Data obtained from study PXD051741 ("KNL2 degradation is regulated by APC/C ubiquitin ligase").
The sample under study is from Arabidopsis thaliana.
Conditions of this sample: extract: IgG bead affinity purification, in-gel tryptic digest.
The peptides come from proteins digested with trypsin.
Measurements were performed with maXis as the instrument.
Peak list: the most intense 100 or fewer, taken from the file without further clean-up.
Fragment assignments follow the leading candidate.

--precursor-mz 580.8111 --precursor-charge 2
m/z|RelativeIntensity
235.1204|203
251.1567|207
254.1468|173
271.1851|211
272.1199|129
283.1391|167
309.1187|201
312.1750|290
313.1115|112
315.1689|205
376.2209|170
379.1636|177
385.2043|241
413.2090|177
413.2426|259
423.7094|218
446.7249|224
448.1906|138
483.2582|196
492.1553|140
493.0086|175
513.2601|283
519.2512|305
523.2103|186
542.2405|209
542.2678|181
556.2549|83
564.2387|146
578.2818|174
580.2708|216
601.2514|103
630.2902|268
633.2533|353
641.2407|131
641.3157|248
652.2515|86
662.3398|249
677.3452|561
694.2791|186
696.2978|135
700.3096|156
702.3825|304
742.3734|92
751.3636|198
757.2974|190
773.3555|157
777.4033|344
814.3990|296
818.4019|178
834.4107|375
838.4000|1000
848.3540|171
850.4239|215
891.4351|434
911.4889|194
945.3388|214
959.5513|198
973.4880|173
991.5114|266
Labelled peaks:
| m/z | ion |
|---|---|
| 312.1750 | y2 +HR |
| 677.3452 | y5 +VHE |
| 891.4351 | y7 +DV |
| 385.2043 | b4 |
| 702.3825 | b7-H2O |
Candidates:
  VAVDVVHEHR [high, 99%]
Mods: none | Calculated monoisotopic mass: 1159.6098 Da | Precursor mass error: -1.9 ppm | Specificity: one end was not made by the enzyme | Stretches of unproven order: V1-V3, V6-E8, H9-R10